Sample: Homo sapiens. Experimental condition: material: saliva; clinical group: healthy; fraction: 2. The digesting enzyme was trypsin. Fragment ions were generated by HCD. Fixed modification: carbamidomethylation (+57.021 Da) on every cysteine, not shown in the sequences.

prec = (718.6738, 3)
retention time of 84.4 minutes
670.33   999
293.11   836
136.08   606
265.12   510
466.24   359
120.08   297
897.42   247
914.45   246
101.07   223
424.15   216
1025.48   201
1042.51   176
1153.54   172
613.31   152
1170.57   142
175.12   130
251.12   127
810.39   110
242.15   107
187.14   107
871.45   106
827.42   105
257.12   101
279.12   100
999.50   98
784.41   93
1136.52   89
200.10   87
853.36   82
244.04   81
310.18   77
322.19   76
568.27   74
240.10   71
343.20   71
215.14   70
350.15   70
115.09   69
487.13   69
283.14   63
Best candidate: YEMFAQTLQQSR(cit)GFGSFR [99%]
Modifications: citrullination on R12
Elemental formula: C96H140N26O29S
Monoisotopic mass: 2153.0000 Da
Mass error: -0.2 ppm
Matched intensity: 88%
Cleavages seen: 11 of 17
From protein: Transitional endoplasmic reticulum ATPase (VCP, P55072)
Location: 755-772
Organism: Homo sapiens
Neutral mass: 2153.000 Da
Order not fixed by the main ion series: Y1-E2, F4-L8, G15-S16
Ion assignments:
ion	m/z
y6	670.33
b2	293.11
immonium Y	136.08
a2	265.12
y4	466.24
immonium F	120.08
y8-NH3	897.42
y8	914.45
immonium Q	101.07
b3	424.15
y9-NH3	1025.48
y9	1042.51
y10-NH3	1153.54
y5	613.31
y10	1170.57
y1	175.12
internal MF-CO	251.12
y7-NH3	810.39
internal LQ	242.15
internal TL-CO	187.14
y7	827.42
internal QQ	257.12
internal MF	279.12
internal AQ	200.10
b7-H2O	853.36
y2	322.19
internal QTL	343.20
internal TL	215.14
internal MFA	350.15